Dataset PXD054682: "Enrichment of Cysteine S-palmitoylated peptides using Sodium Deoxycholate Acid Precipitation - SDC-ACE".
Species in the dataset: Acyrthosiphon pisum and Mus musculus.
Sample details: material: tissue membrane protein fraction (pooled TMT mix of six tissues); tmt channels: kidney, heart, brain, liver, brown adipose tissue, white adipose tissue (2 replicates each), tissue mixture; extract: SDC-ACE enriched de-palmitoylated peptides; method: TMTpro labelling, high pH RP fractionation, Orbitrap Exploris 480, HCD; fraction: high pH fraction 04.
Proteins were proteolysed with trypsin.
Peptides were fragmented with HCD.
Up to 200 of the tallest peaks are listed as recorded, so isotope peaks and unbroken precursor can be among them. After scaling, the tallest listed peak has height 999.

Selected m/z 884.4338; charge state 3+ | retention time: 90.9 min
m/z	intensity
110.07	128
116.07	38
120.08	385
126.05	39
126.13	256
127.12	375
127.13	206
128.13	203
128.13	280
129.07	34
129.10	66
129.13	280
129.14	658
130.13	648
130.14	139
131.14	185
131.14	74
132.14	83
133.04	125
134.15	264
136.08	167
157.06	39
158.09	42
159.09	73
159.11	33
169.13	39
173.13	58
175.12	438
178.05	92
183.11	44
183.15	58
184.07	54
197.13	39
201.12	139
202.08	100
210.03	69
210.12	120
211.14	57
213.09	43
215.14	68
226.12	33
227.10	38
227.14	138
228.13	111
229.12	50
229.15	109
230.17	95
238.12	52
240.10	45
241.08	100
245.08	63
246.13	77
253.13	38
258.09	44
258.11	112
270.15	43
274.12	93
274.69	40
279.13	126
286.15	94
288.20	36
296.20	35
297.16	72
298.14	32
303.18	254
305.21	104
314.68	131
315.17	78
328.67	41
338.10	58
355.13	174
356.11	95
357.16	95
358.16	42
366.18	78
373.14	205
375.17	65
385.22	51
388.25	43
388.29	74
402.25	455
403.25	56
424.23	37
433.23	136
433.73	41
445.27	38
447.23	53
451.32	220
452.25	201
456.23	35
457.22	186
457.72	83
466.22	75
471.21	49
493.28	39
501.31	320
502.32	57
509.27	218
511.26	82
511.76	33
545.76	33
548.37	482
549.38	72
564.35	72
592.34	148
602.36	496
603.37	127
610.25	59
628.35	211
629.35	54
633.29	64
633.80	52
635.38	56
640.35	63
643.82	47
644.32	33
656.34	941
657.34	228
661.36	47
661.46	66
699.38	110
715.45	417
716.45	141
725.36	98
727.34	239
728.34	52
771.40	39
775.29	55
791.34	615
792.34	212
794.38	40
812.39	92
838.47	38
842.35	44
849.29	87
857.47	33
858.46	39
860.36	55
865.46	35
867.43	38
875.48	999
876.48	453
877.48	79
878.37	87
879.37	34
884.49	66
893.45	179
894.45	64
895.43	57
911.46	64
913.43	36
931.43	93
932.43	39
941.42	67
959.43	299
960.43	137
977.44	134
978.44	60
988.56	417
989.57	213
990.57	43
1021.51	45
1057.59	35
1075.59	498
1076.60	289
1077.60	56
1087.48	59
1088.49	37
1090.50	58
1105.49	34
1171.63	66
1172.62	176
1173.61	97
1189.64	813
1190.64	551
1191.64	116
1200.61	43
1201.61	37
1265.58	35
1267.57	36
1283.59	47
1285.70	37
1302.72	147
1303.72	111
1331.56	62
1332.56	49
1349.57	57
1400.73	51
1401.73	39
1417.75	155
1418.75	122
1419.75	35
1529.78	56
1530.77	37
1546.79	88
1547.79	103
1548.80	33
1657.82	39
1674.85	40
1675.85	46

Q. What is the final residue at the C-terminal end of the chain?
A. R, arginine.

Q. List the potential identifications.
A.
1) [+304.2071]-MGFC[+47.9847]SVQEDINSLC[+57.0215]LTVVQR: 90%

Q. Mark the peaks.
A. 175.12 is y1+, 303.18 is y2+, 402.25 is y3+, 501.31 is y4+, 602.36 is y5+, 715.45 is y6+, 875.48 is y7+, 988.56 is y8+, 1075.59 is y9+, 1189.64 is y10+, 1302.72 is y11+, 1417.75 is y12+, 1546.79 is y13+, 1674.85 is y14+, 493.28 is b2+, 640.35 is b3+, 791.34 is b4+, 878.37 is b5+, 977.44 is b6+, 1105.49 is b7+, 1349.57 is b9+, 158.09 is y1-NH3+, 286.15 is y2-NH3+, 385.22 is y3-NH3+, 857.47 is y7-H2O+, 858.46 is y7-NH3+, 1057.59 is y9-H2O+, 1171.63 is y10-H2O+, 1172.62 is y10-NH3+, 1285.70 is y11-NH3+, 1400.73 is y12-NH3+, 1529.78 is y13-NH3+, 1657.82 is y14-NH3+, 860.36 is b5-H2O+, 959.43 is b6-H2O+, 1087.48 is b7-H2O+, 1331.56 is b9-H2O+, 173.13 is internal SL-CO, 183.11 is internal SL-H2O, 184.07 is internal NS-H2O, 197.13 is internal LT-H2O, 201.12 is internal SL, 202.08 is internal NS, 215.14 is internal LT, 228.13 is internal VQ, 229.12 is internal DI, 240.10 is internal QE-H2O, 245.08 is internal ED, 246.13 is internal LC[+57.0215]-CO, 258.11 is internal QE, 274.12 is internal LC[+57.0215], 297.16 is internal SVQ-H2O, 315.17 is internal SVQ, 355.13 is internal QED-H2O, 357.16 is internal C[+57.0215]LT-H2O, 358.16 is internal EDI, 373.14 is internal QED, 375.17 is internal C[+57.0215]LT, 120.08 is F immonium, 133.04 is C(cam) immonium, 305.21 is whole tag, 126.13 is reporter, 127.12 is reporter, 127.13 is reporter, 128.13 is reporter, 128.13 is reporter, 129.13 is reporter, 129.14 is reporter, 130.13 is reporter, 130.14 is reporter, 131.14 is reporter, 131.14 is reporter, 132.14 is reporter, 134.15 is reporter, 403.25 is y3+ iso1, 502.32 is y4+ iso1, 603.37 is y5+ iso1, 716.45 is y6+ iso1, 792.34 is b4+ iso1, 876.48 is y7+ iso1, 877.48 is y7+ iso2, 879.37 is b5+ iso1, 960.43 is b6-H2O+ iso1, 978.44 is b6+ iso1, 989.57 is y8+ iso1, 990.57 is y8+ iso2, 1076.60 is y9+ iso1, 1077.60 is y9+ iso2, 1088.49 is b7-H2O+ iso1, 1173.61 is y10-NH3+ iso1, 1190.64 is y10+ iso1, 1191.64 is y10+ iso2, 1303.72 is y11+ iso1, 1332.56 is b9-H2O+ iso1, 1401.73 is y12-NH3+ iso1, 1418.75 is y12+ iso1, 1419.75 is y12+ iso2, 1530.77 is y13-NH3+ iso1, 1547.79 is y13+ iso1, 1548.80 is y13+ iso2, 1675.85 is y14+ iso1

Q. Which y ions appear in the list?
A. y1, y2, y3, y4, y5, y6, y7, y8, y9, y10, y11, y12, y13 and y14.

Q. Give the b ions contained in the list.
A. b2, b3, b4, b5, b6, b7 and b9.

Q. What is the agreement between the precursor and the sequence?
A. Referenced to the computed m/z of 884.4315, the error is +2.6 ppm.